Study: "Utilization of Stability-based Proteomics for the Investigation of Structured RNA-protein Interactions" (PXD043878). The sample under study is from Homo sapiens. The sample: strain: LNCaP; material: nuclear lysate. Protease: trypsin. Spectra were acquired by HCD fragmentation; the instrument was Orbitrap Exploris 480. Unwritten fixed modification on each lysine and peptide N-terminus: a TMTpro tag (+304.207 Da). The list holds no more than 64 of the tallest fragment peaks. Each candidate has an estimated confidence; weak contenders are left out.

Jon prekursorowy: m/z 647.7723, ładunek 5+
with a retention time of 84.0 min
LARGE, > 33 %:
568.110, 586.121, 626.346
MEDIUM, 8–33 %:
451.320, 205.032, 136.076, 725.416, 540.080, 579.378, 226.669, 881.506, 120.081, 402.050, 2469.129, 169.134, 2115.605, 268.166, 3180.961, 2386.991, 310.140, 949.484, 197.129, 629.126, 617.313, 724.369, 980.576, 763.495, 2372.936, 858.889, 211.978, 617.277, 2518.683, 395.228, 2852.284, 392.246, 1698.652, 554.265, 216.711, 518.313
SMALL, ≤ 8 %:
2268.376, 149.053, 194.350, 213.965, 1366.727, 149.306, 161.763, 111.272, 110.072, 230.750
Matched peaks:
* 451.320 = y1 +K
* 579.378 = y2 +Q
* 763.495 = y4 +AL
* 392.246 = b1 +S
* 626.346 = b3 +YA
* 725.416 = b4 +V
* 881.506 = b6 +VG
* 980.576 = b7 +V
* 268.166 = internal IGP
* 310.140 = internal PPD
* 554.265 = internal PPDIM
* 136.076 = immonium Y
Matches: {"SYAVVGVPPDIMGIGPAYAIPVALQK": "90%"}
Share of listed intensity explained: 29% | Cleavages seen: 8 of 25 | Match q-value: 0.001 | Species: Homo sapiens | Order taken from the database: Y2-A3, V5-G6, P8-V22, A23-L24